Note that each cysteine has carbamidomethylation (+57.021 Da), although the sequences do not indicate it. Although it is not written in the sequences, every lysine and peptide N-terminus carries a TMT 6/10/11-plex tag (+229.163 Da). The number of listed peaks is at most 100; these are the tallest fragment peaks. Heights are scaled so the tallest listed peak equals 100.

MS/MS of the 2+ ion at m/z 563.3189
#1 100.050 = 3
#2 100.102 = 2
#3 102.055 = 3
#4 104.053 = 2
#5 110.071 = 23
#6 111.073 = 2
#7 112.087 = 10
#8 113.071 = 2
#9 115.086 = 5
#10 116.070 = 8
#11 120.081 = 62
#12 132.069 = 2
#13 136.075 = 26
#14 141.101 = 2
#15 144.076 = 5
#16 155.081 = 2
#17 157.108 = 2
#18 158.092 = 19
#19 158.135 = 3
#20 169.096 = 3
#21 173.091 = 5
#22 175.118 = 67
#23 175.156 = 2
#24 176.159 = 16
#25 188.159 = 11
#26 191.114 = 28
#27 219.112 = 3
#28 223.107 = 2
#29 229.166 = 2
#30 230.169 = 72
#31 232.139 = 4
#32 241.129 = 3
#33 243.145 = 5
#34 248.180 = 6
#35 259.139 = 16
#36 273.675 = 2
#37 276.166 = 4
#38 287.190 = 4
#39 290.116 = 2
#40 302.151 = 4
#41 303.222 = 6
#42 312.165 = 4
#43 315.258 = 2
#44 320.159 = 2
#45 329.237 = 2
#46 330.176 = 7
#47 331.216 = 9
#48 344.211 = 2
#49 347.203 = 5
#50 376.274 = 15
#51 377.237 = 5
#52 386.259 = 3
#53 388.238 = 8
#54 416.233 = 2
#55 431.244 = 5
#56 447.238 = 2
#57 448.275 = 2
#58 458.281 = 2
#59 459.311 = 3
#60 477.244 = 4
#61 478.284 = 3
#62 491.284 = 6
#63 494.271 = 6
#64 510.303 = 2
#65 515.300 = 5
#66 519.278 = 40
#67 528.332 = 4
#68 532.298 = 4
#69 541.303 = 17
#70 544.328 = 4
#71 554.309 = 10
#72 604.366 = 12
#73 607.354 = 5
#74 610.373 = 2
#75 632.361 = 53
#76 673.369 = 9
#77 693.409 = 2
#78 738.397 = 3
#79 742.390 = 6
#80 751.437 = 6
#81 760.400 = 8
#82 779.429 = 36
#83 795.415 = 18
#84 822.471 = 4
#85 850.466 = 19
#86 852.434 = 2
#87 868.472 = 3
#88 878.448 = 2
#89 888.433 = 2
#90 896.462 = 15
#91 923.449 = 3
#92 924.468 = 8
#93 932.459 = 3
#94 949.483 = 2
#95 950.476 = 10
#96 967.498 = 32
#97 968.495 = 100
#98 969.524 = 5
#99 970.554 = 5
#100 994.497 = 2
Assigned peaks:
230.17,cleaved tag
175.12,y1
120.08,immonium F
632.36,b4
519.28,b3
779.43,b5
850.47,b6
158.09,y1-NH3
795.42,y7
259.14,y2-NH3
604.37,a4
112.09,immonium R-NH3
554.31,p-H2O²⁺
331.22,b1
388.24,b2
330.18,y3-NH3
751.44,a5
303.22,a1
491.28,a3
494.27,y4
607.35,y5
347.20,y3
477.24,y4-NH3
276.17,y2
822.47,a6
302.15,internal GMI
738.40,y6
320.16,internal FAT
104.05,immonium M
157.11,y1-H2O
Putative peptide: TGMIFATR (confidence 99%)
Modified residues: only the fixed ones | Mass error: +1.5 ppm | Share of listed intensity explained: 51% | Backbone bonds with an ion: 7 of 7 | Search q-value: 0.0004 | Order not fixed by the main ion series: none

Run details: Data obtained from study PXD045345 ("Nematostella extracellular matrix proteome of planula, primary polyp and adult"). Sample origin: Nematostella vectensis. Experimental condition: material: decellularized mesoglea (extracellular matrix). Cleaved with trypsin. Measurements were performed with Q Exactive as the instrument.